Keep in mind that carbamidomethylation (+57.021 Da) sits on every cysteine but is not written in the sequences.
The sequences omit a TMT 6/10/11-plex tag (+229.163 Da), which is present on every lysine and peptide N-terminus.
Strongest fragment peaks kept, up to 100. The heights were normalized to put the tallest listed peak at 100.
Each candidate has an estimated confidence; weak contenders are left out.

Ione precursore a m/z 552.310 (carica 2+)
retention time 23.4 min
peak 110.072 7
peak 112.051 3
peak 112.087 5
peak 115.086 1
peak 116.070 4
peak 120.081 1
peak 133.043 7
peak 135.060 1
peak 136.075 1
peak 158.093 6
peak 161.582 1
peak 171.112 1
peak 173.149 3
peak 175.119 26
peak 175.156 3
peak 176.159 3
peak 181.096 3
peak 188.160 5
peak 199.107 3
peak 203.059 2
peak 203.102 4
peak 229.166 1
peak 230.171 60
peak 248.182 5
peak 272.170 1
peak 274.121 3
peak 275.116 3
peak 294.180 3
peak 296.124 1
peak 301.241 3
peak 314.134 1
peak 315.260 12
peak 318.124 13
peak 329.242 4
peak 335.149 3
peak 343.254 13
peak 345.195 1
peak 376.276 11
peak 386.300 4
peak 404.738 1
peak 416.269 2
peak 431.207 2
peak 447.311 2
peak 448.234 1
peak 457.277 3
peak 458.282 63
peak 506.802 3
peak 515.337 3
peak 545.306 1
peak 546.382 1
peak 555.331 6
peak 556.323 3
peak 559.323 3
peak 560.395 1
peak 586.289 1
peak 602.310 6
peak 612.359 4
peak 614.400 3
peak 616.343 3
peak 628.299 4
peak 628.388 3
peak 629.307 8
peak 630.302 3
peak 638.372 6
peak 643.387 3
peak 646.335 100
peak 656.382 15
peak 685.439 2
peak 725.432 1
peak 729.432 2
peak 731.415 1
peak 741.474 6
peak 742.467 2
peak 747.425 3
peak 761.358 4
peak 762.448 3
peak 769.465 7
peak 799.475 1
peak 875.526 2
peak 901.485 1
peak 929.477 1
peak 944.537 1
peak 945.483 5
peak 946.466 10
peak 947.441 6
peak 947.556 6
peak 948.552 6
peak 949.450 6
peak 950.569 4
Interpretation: IDPTLCR 99%
Chemical formula: C44[13C]4H83N12[15N]O14S | Calculated mass: 1102.6008 Da | Cleavages seen: 6 of 6 | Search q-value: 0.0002
Assigned peaks: 112.087 imm R-NH3, 133.043 imm C(cam), 158.093 y1-NH3, 171.112 PT-CO internal, 175.119 y1, 181.096 PT-H2O internal, 199.107 PT internal, 230.171 intact tag, 274.121 LC internal, 296.124 DPT-H2O internal, 314.134 DPT internal, 315.260 a1, 318.124 y2-NH3, 335.149 y2, 343.254 b1, 431.207 y3-NH3, 448.234 y3, 458.282 b2, 555.331 b3, 628.388 a4, 629.307 y5-NH3, 638.372 b4-H2O, 646.335 y5, 656.382 b4, 741.474 a5, 761.358 y6, 769.465 b5

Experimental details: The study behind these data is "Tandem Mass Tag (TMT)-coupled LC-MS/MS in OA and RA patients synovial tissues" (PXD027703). The specimen is from Homo sapiens. Conditions of this sample: run type: fraction series; material: synovial tissue; mixed groups: rheumatoid arthritis pools and osteoarthritis pools; extract: high pH reversed-phase peptide fraction. Digestion protease: trypsin. How were the spectra acquired? On Q Exactive, using HCD.